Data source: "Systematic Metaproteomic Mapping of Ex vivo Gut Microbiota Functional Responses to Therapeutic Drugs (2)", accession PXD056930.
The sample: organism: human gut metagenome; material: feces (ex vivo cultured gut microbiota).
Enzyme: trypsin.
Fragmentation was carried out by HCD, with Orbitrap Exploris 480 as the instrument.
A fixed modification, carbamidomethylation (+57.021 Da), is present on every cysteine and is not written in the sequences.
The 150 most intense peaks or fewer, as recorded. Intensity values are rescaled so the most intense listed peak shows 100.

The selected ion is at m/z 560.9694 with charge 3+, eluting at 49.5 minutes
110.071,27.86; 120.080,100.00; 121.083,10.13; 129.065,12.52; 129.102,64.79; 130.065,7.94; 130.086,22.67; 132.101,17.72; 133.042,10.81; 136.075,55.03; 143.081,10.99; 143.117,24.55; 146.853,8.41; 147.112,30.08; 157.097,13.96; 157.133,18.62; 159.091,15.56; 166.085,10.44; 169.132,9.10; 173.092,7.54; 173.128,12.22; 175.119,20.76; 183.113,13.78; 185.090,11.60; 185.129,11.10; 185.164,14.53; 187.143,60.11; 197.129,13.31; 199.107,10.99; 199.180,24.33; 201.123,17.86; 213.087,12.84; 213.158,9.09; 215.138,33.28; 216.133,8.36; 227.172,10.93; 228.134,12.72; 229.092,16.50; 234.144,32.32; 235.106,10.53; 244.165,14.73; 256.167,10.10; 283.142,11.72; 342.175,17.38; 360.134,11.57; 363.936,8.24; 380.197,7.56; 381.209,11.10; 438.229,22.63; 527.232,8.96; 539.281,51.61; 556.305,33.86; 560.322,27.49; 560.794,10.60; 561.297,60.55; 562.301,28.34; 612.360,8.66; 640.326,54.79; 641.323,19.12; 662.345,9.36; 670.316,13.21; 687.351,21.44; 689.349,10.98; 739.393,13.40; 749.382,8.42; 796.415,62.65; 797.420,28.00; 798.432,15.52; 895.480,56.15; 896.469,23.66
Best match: TLINNMVVGVTTGFSK
Assignment confidence: confident
PTMs: none | Elemental formula: C74H125N19O23S | Monoisotopic mass: 1679.8916 Da | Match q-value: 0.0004 | Stretches of unproven order: T1-L2, I3-N5
Peak assignments: 147.112 (y1); 234.144 (y2); 381.209 (y3); 438.229 (y4); 539.281 (y5); 640.326 (y6); 739.393 (y7); 796.415 (y8); 895.480 (y9); 215.138 (b2); 556.305 (b5); 687.351 (b6); 129.102 (y1-H2O); 130.086 (y1-NH3); 216.133 (y2-H2O); 197.129 (b2-H2O); 670.316 (b6-NH3); 187.143 (a2); 157.097 (VG internal); 173.128 (VT-CO internal); 183.113 (VT-H2O internal); 199.180 (LI-CO internal); 201.123 (VT internal); 227.172 (LI internal); 228.134 (IN internal); 229.092 (NN internal); 235.106 (FS internal); 342.175 (INN internal); 360.134 (NNM internal); 120.080 (imm(F)); 121.083 (imm(F) isotope); 641.323 (y6 isotope); 797.420 (y8 isotope)